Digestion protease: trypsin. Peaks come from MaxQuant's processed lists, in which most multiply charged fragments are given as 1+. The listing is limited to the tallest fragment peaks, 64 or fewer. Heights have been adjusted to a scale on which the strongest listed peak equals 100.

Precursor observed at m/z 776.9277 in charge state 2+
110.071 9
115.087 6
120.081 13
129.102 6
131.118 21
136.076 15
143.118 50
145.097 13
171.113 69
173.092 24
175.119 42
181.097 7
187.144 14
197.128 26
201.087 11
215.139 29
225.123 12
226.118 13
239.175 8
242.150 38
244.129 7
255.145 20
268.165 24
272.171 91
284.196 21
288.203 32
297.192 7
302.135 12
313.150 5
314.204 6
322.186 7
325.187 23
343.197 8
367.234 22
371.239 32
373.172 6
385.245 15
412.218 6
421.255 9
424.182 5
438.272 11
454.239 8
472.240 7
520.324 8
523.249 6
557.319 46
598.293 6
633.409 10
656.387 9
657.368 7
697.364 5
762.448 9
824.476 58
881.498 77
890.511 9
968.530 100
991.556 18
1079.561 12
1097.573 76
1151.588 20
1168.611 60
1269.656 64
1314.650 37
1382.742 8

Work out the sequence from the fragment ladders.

The precursor sits at m/z 776.9277 with charge 2+, so the neutral mass is 1551.841 Da.

y series, C-terminal residue first, counted from water plus a proton (19.018):
y1 175.119: +156.101 = R
y2 272.171: +97.052 = P
y3 371.239: +99.068 = V
y4 557.319: +186.080 = W
y5 656.387: +99.068 = V
y7 824.476: +168.089 = perhaps A + P (order unknown)
y8 881.498: +57.022 = G
y9 968.530: +87.032 = S
y10 1097.573: +129.043 = E
y11 1168.611: +71.038 = A
y12 1269.656: +101.045 = T
y13 1382.742: +113.086 = L/I
How far from the last y ion to MH+? 170.11 = perhaps A + V, or G + L/I (order unknown)

The b ions, taken from the N-terminus, build up from a proton (1.007):
b2 171.113: +170.106 = perhaps A + V, or G + L/I (order unknown)
b3 284.196: +113.083 = L/I
b4 385.245: +101.049 = T

Partial sequence: {170.106}LTAESG{168.089}VWVPR. Any L could be I.

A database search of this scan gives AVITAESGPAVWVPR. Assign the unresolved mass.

The gap of 170.106 is AV, calculated 170.106.
The gap of 168.089 is PA, calculated 168.090.
The whole peptide comes to 1551.841 Da, against 1551.841 measured.

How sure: 99%
Peak annotations:
- 143.118: a2
- 145.097: internal TA-CO
- 171.113: b2
- 173.092: internal TA
- 175.119: y1
- 187.144: internal IT-CO
- 197.128: internal VP
- 201.087: internal AE
- 215.139: internal IT
- 226.118: internal GPA
- 255.145: y2-NH3
- 268.165: internal PAV
- 272.171: y2
- 284.196: b3
- 302.135: internal TAE
- 313.150: internal SGPA
- 325.187: internal GPAV
- 367.234: b4-H2O
- 371.239: y3
- 385.245: b4
- 438.272: b5-H2O
- 557.319: y4
- 656.387: y5
- 824.476: y7
- 881.498: y8
- 968.530: y9
- 1079.561: y10-H2O
- 1097.573: y10
- 1151.588: y11-NH3
- 1168.611: y11
- 1269.656: y12
- 1382.742: y13